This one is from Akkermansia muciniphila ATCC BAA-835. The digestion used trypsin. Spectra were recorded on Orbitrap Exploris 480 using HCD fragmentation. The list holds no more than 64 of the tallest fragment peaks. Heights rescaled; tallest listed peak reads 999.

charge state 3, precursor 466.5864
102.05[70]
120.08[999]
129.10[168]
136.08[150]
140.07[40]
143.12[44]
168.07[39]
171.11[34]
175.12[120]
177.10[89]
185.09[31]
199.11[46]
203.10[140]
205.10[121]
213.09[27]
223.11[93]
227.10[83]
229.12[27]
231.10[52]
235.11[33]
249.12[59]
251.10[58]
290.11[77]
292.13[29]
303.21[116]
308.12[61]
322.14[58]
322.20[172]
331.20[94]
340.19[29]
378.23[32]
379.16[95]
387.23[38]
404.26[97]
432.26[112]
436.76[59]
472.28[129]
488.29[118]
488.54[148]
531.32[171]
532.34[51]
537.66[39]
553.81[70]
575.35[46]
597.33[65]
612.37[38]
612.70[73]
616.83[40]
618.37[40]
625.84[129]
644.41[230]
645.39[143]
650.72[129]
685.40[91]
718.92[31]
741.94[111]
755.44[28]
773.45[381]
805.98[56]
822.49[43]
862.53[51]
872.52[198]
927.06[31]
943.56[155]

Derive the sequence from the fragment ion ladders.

Given a precursor m/z of 466.5864 and a charge of 3+, the neutral mass equals 1396.737 Da.

Starting from water plus a proton (19.018), the y series reads from the C-terminus:
y1 175.12: +156.10 = R
y2 303.21: +128.09 = K
y3 432.26: +129.05 = E
y4 531.32: +99.06 = V
y5 644.41: +113.09 = L/I
y6 773.45: +129.04 = E
y7 872.52: +99.07 = V
y8 943.56: +71.04 = A
Going from the last y ion to the whole peptide (MH+): 454.18 = unidentified residues

b series, read from the N-terminus, beginning at a proton (1.007):
b2 205.10: +204.09 = a gap that fits F + G (order open)
b3 292.13: +87.03 = S

From b 292.13, y 943.56 and the neutral mass: 163.06 = Y

So far the sequence reads <204.09>SYAVELVEKR, with masses in place of the unread parts. L stands for leucine or isoleucine, which have the same mass.

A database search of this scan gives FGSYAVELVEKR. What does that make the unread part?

204.09: FG, 204.090 by calculation
Peptide mass: 1396.735 Da (calculated).

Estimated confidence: almost certain, 99%
Annotation:
- 102.05: E immonium
- 120.08: F immonium
- 136.08: Y immonium
- 143.12: internal-AV-CO
- 171.11: internal-AV
- 175.12: y1
- 177.10: a2
- 205.10: b2
- 223.11: internal-SY-CO
- 229.12: internal-VE
- 235.11: internal-YA
- 251.10: internal-SY
- 290.11: internal-GSY-H2O
- 292.13: b3
- 303.21: y2
- 308.12: internal-GSY
- 322.14: internal-SYA
- 378.23: y6-H2O^2
- 379.16: internal-GSYA
- 387.23: y6^2
- 432.26: y3
- 436.76: y7^2
- 472.28: y8^2
- 531.32: y4
- 553.81: y9^2
- 597.33: y10^2
- 616.83: y11-H2O^2
- 625.84: y11^2
- 644.41: y5
- 755.44: y6-H2O
- 773.45: y6
- 872.52: y7
- 943.56: y8